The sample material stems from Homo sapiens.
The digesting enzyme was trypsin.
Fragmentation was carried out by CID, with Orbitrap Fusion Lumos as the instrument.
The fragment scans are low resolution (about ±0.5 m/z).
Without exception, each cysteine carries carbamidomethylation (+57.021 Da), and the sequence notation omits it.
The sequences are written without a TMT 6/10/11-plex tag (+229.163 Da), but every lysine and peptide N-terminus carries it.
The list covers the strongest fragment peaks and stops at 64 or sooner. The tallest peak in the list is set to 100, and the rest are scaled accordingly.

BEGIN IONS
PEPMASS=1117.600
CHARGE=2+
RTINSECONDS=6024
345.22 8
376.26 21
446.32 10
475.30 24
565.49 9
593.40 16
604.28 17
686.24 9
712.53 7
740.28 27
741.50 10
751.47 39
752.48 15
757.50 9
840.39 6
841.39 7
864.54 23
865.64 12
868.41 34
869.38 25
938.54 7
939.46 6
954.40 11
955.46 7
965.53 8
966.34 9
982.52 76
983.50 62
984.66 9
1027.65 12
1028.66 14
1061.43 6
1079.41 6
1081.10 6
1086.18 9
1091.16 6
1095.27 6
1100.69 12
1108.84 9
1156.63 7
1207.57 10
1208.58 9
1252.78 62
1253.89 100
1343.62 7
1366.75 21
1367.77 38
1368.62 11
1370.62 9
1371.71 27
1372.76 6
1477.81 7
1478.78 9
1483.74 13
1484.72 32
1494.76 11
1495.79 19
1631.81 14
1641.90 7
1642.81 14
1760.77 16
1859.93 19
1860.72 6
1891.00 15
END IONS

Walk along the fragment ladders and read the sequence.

The precursor sits at m/z 1117.600 with charge 2+, so the neutral mass is 2233.185 Da.

y series | from C-terminus | start H2O + H+ (19.018):
y1 376.26: +357.24 = K(+229.16)
y2 475.30: +99.04 = V
y3 604.28: +128.98 = E
y4 751.47: +147.19 = F
y5 864.54: +113.07 = L/I
y6 1027.65: +163.11 = Y
y8 1252.78: +225.13 = perhaps P + Q (order unknown)
y9 1366.75: +113.97 = N
y10 1494.76: +128.01 = Q
y11 1641.90: +147.14 = F
End of the y ladder to MH+: 592.29 = an unresolved gap

b series, N-terminal end first, starting from the mass of a proton (1.007):
b1 345.22: +344.21 = D with the terminal +229.16
b2 446.32: +101.10 = T
b3 593.40: +147.08 = F
b4 740.28: +146.88 = F
b5 868.41: +128.13 = Q
b6 982.52: +114.11 = N
b7 1079.41: +96.89 = P
b8 1207.57: +128.16 = Q
b9 1370.62: +163.05 = Y
b10 1483.74: +113.12 = L/I

The matched sequence, DTFFQNPQYIFEVK, has a theoretical mass of 2233.183 Da. Caveat: nothing in these steps tells L from I.

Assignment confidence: high
Fragment assignments: 376.26 [y1], 475.30 [y2], 604.28 [y3], 751.47 [y4], 864.54 [y5], 1027.65 [y6], 1252.78 [y8], 1366.75 [y9], 1494.76 [y10], 1641.90 [y11], 345.22 [b1], 446.32 [b2], 593.40 [b3], 740.28 [b4], 868.41 [b5], 982.52 [b6], 1079.41 [b7], 1207.57 [b8], 1370.62 [b9], 1483.74 [b10], 1477.81 [y10-NH3], 965.53 [b6-NH3], 1061.43 [b7-H2O], 712.53 [a4], 840.39 [a5], 954.40 [a6], 1108.84 [p-H2O 2+], 752.48 [y4 isotope], 865.64 [y5 isotope], 1208.58 [b8 isotope]